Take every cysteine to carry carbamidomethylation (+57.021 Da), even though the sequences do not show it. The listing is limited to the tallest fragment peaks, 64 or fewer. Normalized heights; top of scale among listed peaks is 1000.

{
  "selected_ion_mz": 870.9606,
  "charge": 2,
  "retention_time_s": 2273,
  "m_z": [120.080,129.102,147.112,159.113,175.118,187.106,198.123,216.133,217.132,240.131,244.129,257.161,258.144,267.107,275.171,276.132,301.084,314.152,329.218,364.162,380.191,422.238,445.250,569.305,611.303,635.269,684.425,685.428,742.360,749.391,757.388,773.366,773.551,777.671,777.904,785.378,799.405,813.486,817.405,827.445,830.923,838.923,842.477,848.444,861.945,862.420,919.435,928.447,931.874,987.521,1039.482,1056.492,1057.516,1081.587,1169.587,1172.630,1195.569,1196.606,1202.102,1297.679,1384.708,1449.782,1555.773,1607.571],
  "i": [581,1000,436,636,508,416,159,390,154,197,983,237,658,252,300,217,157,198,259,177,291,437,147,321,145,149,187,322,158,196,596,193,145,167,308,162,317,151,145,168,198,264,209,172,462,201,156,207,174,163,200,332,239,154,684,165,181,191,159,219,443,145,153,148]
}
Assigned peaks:
147.11  y1 +K
275.17  y2 +Q
422.24  y3 +F
569.31  y4 +F
799.41  y6 +TE
928.45  y7 +E
1056.49  y8 +Q
1169.59  y9 +L
1297.68  y10 +K
1384.71  y11 +S
749.39  y12^2 +L
777.90  y13^2 +G
827.45  y14^2 +V
187.11  b2 +SV
244.13  b3 +G
685.43  b7
813.49  b8 +Q
1172.63  b11 +ETE
129.10  y1-18
257.16  y2-18
258.14  y2-17
1039.48  y8-17
159.11  a2
216.13  a3
861.95  p-18^2
276.13  FQ internal
329.22  LSK internal
120.08  imm. F
Ranking:
* SVGLSKLQETEFFQK: 99%
PTMs: none
Calculated monoisotopic mass: 1739.9094 Da
Precursor error: -1.6 ppm
Share of listed intensity explained: 61%
Measured neutral mass: 1739.907 Da

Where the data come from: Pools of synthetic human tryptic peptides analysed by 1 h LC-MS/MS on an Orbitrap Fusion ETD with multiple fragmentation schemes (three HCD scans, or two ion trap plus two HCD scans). Experimental condition: run type: standard. The method of fragmentation was HCD. Source: synthetic peptides.